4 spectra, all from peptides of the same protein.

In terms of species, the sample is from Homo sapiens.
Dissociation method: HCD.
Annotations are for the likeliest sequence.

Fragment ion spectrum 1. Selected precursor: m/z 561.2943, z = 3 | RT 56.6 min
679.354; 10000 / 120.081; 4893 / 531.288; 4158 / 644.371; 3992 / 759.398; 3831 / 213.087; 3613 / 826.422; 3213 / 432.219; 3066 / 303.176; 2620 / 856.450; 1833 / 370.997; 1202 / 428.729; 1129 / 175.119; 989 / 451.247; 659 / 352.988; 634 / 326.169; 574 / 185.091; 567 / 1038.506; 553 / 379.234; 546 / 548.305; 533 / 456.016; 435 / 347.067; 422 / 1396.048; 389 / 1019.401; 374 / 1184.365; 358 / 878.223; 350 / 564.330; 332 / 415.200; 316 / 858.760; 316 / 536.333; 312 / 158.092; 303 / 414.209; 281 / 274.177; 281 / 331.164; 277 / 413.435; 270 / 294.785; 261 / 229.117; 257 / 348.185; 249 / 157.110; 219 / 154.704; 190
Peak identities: y1 at 175.119, y2 at 303.176, y3 at 432.219, y4 at 531.288, y5 at 644.371, y6 at 759.398, y7 at 856.450, y7(2+) at 428.729, b3 at 451.247, b4 at 564.330, b5 at 679.354, b6 at 826.422, b8 at 1038.506, y1-18 at 157.110, y1-17 at 158.092, y3-18 at 414.209, a4 at 536.333, internal PD-28 at 185.091, internal PD at 213.087, internal ID at 229.117, internal PDL at 326.169, immonium F at 120.081
Plausible peptides:
* RFFIDFPDLVEQR	almost certain

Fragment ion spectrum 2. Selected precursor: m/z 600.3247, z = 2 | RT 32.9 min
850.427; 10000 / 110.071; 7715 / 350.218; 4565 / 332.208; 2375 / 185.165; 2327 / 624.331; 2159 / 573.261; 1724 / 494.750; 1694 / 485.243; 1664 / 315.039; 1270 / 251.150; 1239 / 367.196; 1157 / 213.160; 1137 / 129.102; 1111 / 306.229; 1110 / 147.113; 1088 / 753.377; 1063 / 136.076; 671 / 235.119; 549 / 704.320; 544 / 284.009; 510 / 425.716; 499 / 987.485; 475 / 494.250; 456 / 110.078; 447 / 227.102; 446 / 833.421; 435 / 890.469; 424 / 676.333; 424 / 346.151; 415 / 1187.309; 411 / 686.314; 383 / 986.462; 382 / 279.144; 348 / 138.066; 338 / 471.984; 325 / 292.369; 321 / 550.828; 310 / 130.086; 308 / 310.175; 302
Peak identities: y1 at 147.113, y2 at 310.175, y3 at 367.196, y6 at 624.331, y7 at 753.377, y8 at 850.427, y8(2+) at 425.716, y9 at 987.485, y9(2+) at 494.250, b2 at 213.160, b3 at 350.218, b9 at 890.469, y1-18 at 129.102, y1-17 at 130.086, y9-18(2+) at 485.243, b3-18 at 332.208, a2 at 185.165, internal PE at 227.102, internal HP at 235.119, internal LH at 251.150, immonium H at 110.071, immonium Y at 136.076
Plausible peptides:
* VLHPESGLGYK	almost certain

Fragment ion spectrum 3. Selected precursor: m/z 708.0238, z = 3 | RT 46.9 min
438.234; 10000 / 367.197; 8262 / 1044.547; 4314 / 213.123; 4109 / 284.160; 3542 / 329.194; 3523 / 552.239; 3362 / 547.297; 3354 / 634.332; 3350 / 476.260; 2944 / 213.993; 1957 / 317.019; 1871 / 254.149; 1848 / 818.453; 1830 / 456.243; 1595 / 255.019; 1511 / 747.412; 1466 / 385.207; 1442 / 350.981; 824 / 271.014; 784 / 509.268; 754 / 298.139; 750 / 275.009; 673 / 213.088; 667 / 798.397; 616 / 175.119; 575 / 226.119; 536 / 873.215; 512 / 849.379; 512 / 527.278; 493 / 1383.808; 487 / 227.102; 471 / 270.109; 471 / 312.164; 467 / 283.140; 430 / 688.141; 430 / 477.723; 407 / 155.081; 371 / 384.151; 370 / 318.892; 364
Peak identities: y1 at 175.119, y3 at 329.194, y4 at 476.260, y5 at 547.297, y6 at 634.332, y7 at 747.412, y8 at 818.453, y10 at 1044.547, y17(2+) at 798.397, b2 at 213.123, b3 at 284.160, b4 at 385.207, b5 at 456.243, b6 at 527.278, y3-17 at 312.164, b4-18 at 367.197, b5-18 at 438.234, b6-18 at 509.268, internal GP at 155.081, internal PD at 213.088, internal PAG at 226.119, internal PE at 227.102, internal GPD at 270.109, internal PAGG at 283.140, internal PEA at 298.139
Plausible peptides:
* [+42.0106]-AVATAAPAGGGPDPEALSAFPGR	almost certain

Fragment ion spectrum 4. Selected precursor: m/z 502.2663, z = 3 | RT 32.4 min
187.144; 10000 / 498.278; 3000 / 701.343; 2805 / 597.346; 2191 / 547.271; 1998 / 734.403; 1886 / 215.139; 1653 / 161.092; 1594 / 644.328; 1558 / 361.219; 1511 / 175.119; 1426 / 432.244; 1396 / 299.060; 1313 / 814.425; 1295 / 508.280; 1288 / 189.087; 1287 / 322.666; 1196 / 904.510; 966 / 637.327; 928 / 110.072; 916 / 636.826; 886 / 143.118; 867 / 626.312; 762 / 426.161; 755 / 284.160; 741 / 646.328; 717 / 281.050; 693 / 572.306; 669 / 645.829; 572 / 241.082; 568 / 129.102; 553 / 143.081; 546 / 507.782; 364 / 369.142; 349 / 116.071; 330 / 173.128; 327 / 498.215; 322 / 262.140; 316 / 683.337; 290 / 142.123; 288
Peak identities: y1 at 175.119, y3 at 361.219, y4 at 498.278, y5 at 597.346, y6 at 734.403, y8 at 904.510, y11(2+) at 645.829, b2 at 215.139, y9-18(2+) at 507.782, y9-17(2+) at 508.280, y10-18(2+) at 572.306, y11-18(2+) at 636.826, a2 at 187.144, immonium H at 110.072, y11-18(2+) M+1 at 637.327, y11(2+) M+1 at 646.328
Plausible peptides:
* TLEEQGLHVHSVR	almost certain

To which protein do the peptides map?
Terminal nucleotidyltransferase 5B (TENT5B, Q96A09).

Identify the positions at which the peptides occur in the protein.
AVATAAPAGGGPDPEALSAFPGR (25-47), TLEEQGLHVHSVR (93-105), VLHPESGLGYK (114-124), RFFIDFPDLVEQR (308-320).

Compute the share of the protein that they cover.
The peptides include 60 of the 425 residues of the protein (14%).